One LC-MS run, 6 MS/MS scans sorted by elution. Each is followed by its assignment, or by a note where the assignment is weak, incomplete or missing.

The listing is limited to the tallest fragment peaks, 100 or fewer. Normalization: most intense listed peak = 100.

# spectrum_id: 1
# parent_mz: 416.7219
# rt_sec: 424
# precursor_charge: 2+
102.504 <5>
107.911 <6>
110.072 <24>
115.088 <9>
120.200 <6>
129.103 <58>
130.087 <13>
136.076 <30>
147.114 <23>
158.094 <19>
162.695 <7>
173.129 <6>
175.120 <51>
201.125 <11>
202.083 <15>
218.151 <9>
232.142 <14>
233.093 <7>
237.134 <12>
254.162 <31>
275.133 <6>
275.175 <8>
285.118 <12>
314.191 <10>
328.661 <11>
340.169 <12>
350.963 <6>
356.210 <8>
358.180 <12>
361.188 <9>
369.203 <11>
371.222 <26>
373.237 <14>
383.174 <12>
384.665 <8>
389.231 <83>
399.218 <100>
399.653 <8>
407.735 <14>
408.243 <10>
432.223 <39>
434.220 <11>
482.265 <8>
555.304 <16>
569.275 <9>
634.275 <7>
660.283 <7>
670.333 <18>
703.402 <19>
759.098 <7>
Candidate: no reliable match

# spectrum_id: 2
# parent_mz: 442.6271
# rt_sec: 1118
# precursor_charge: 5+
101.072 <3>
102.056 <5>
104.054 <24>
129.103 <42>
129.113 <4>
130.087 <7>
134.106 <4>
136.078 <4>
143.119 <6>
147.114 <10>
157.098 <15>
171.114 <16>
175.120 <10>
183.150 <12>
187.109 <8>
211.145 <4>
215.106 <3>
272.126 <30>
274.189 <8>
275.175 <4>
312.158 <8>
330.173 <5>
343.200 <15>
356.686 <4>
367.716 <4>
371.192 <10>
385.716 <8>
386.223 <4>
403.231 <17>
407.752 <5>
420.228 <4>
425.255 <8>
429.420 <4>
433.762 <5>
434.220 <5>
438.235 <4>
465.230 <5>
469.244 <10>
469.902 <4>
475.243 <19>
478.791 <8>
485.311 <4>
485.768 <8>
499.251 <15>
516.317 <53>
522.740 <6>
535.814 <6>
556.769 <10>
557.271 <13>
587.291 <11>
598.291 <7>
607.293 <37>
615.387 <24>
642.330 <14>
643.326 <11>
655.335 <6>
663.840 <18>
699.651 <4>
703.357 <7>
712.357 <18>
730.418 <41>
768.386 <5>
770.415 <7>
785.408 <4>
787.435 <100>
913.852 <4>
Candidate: unknown

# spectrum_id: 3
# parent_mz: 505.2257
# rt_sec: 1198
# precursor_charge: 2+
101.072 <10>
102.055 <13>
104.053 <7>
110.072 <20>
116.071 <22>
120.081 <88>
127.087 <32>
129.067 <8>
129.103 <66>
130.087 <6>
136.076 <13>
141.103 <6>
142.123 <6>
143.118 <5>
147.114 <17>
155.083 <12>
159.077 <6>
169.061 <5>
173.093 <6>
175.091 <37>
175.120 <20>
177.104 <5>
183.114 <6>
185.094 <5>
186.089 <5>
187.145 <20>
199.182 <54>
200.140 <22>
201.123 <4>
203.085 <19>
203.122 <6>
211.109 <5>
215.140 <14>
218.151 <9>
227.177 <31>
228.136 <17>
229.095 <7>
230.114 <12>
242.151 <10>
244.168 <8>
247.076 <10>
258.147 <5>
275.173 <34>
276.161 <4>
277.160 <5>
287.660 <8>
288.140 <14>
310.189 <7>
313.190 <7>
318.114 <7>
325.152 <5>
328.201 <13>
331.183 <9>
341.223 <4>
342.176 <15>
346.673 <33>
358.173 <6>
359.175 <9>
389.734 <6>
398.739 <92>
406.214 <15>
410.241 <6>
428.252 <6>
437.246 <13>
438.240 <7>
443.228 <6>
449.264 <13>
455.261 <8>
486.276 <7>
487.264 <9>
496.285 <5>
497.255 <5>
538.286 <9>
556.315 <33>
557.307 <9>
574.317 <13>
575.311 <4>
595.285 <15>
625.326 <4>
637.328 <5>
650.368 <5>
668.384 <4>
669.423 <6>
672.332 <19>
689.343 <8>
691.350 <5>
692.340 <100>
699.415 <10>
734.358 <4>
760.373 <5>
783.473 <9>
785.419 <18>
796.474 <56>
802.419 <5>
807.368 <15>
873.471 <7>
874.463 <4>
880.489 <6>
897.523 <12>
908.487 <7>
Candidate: AMDPGSFER
Confidence in the match: tentative, 50%
Fragment matches: 692.340: y6, 120.081: immonium F, 175.091: a2, 346.673: y6^2+, 175.120: y1, 203.085: b2, 595.285: y5, 807.368: y7, 102.055: immonium E, 104.053: immonium M, 318.114: b3
Probable co-eluting peptide: INNLIQAKP (2+), giving 116.071: y1, 228.136: b2, 244.168: y2, 342.176: b3, 455.261: b4, 783.473: y7, 897.523: y8

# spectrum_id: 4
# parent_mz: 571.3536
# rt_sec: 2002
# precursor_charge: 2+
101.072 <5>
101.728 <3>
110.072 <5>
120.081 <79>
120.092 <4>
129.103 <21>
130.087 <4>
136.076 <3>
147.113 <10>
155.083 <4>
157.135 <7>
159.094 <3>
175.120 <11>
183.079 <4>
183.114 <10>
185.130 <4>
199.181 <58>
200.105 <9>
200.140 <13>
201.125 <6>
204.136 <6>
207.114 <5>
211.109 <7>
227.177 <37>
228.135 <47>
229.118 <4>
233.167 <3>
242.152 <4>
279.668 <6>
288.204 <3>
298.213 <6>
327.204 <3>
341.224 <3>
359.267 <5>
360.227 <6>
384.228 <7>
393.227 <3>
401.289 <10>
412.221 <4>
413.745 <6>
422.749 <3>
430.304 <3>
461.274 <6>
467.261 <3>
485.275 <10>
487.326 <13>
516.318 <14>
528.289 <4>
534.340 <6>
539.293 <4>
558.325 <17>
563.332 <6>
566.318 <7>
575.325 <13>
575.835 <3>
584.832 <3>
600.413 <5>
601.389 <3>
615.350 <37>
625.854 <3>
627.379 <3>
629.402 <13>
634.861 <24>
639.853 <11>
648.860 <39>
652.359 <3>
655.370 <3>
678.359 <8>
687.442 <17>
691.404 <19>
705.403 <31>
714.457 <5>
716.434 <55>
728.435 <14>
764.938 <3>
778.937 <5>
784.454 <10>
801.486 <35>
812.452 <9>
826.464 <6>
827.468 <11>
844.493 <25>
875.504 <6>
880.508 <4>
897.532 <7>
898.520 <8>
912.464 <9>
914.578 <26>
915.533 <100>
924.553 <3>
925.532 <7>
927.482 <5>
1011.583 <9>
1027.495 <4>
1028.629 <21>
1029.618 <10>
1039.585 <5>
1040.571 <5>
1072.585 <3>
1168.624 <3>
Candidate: ININSLGALVK
Confidence in the match: firm, 99%
Chemical formula: C51H92N14O15
Bonds covered: 8 of 10
Fragment matches: 228.135: b2, 801.486: y8, 914.578: y9, 129.103: y1-H2O, 687.442: y7, 200.140: a2, 487.326: y5, 147.113: y1, 784.454: y8-NH3, 1011.583: y10-NH3, 211.109: b2-NH3, 359.267: y3, 600.413: y6, 130.087: y1-NH3, 341.224: b3, 430.304: y4
Probable co-eluting peptide: AGLKDPGRPIGSFIFLGPTGVGK (4+), giving 204.136: y2, 242.152: b3, 360.227: y4, 461.274: y5, 485.275: b5, 558.325: y6, 615.350: y7, 728.435: y8, 875.504: y9

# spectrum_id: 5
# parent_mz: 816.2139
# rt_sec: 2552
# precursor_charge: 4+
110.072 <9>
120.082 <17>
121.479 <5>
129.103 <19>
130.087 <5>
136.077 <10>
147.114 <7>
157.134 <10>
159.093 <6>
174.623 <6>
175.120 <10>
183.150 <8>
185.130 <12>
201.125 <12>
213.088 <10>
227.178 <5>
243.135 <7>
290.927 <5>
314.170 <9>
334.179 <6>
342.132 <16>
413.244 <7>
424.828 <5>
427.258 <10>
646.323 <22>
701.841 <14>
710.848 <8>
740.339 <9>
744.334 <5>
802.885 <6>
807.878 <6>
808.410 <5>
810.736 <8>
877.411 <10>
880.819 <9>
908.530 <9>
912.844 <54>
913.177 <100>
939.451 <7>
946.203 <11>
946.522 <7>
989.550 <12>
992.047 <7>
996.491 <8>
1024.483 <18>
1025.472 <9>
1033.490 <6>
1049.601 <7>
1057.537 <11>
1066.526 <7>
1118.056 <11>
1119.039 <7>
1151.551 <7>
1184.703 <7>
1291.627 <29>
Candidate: no confident match

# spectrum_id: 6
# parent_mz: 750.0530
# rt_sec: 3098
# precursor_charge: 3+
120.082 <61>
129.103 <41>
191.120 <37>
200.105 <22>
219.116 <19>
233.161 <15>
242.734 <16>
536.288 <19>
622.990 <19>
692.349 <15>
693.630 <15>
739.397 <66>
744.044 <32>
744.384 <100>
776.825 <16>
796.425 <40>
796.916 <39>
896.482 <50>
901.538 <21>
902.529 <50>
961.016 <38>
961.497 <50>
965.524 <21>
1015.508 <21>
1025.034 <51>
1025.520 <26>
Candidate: QAQESLNPFWFIEMVRPR
Confidence in the match: tentative, 60%
Fragment matches: 744.384: p-NH3^3+, 739.397: y11^2+, 120.082: immonium F, 1025.034: y16^2+, 896.482: y14^2+, 796.425: y12^2+, 200.105: b2

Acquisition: Sample conditions: material: cells; genotype: wild type; treatment: electron donor: methanol; dose: 20 mM; medium: sulfate basal medium with cobalt and vitamin B12; time: mid-exponential phase. Enzyme: trypsin. Instrument: Orbitrap Exploris 480; fragmentation: HCD.